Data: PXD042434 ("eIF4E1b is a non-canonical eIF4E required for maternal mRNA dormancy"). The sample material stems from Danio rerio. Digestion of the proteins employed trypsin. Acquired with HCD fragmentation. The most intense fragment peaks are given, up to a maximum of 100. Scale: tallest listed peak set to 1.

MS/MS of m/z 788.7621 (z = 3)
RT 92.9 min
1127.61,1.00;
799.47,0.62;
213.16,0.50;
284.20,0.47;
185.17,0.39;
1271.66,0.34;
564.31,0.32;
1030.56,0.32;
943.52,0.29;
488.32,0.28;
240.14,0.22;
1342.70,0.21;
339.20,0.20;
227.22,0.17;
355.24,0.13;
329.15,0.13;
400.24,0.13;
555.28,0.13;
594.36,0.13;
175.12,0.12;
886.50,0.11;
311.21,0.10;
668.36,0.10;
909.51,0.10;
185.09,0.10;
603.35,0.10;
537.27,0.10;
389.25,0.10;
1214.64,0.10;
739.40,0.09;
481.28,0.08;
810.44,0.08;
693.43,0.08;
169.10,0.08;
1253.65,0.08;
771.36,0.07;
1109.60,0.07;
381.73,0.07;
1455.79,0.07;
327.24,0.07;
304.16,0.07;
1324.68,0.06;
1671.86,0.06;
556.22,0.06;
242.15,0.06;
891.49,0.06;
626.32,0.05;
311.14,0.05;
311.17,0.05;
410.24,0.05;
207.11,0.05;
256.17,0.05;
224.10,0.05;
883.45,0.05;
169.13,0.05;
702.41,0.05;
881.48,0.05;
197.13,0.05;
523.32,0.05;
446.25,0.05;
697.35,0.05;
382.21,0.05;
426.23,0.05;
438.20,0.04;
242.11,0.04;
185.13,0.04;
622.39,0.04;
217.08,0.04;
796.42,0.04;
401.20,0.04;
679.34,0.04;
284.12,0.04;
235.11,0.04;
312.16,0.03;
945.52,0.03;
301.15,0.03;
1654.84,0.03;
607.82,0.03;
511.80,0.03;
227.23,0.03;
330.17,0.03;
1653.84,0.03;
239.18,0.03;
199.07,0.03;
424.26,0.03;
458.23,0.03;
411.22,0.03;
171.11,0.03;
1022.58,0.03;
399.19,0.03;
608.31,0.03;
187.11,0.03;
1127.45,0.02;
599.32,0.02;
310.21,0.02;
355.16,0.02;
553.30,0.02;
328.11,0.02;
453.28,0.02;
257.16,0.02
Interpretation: VLAAPAAVSEIAGSPSGSPVDVTIR (0.99)
PTMs: none | Molecular formula: C103H174N28O35 | Calculated monoisotopic mass: 2363.2696 Da | Error: -2.2 ppm | Matched intensity: 79% | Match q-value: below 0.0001 | Stretches of unproven order: V1-L2, P5-A6, S9-E10, T23-I24
Identified fragments:
175.12 → y1
389.25 → y3
488.32 → y4
603.35 → y5
702.41 → y6
799.47 → y7
400.24 → y7²⁺
886.50 → y8
943.52 → y9
1030.56 → y10
1127.61 → y11
564.31 → y11²⁺
1214.64 → y12
607.82 → y12²⁺
1271.66 → y13
1342.70 → y14
1455.79 → y15
1671.86 → y17
213.16 → b2
284.20 → b3
355.24 → b4
523.32 → b6
594.36 → b7
693.43 → b8
909.51 → b10
1022.58 → b11
1109.60 → y11-H2O
1253.65 → y13-H2O
1324.68 → y14-H2O
1653.84 → y17-H2O
1654.84 → y17-NH3
891.49 → b10-H2O
185.17 → a2
327.24 → a4
169.10 → int AP
169.13 → int PV-CO
171.11 → int AV
185.09 → int SP
185.13 → int LA
187.11 → int VS
197.13 → int PV
199.07 → int SE-H2O
217.08 → int SE
224.10 → int GSP-H2O
240.14 → int AAP
242.11 → int GSP
242.15 → int AAV
256.17 → int LAA
311.17 → int AAPA
312.16 → int PVD
329.15 → int GSPS
330.17 → int SEI
339.20 → int PAAV
399.19 → int SPVD
401.20 → int SEIA
411.22 → int PVDV
426.23 → int PAAVS
555.28 → int PAAVSE